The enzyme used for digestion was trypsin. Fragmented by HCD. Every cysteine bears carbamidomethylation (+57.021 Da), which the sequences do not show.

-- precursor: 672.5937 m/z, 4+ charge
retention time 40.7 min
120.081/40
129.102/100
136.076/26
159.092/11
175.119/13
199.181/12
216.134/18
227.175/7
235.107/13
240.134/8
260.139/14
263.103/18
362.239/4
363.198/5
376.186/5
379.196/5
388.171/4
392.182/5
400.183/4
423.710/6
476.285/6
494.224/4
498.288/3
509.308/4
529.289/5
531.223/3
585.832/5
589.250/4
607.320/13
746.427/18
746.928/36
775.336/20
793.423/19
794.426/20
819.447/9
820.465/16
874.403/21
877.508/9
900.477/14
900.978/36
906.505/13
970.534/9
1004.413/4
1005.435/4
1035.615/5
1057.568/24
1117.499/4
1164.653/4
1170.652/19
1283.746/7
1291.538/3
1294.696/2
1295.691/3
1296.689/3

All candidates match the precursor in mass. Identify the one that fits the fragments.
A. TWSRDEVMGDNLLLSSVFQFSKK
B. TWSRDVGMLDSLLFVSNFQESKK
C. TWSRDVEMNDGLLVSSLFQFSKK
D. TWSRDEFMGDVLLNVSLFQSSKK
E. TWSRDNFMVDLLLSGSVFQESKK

TWSRDEVMGDNLLLSSVFQFSKK, option A. b and y ions matched in the spectrum: 13 for A, 2 for B, 8 for C, 3 for D and 1 for E.

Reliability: 99%
Assignments:
362.24: y3 +SKK
509.31: y4 +F
970.53: y8
1057.57: y9 +S
529.29: y9^2
1170.65: y10 +L
585.83: y10^2
1283.75: y11 +L
775.34: b6
388.17: b6^2
874.40: b7 +V
589.25: b10^2 +MGD
1291.54: b11 +N
129.10: y1-H2O
746.93: y13-H2O^2
494.22: b8-H2O^2
260.14: a2
400.18: GDNL internal
120.08: F immonium
159.09: W immonium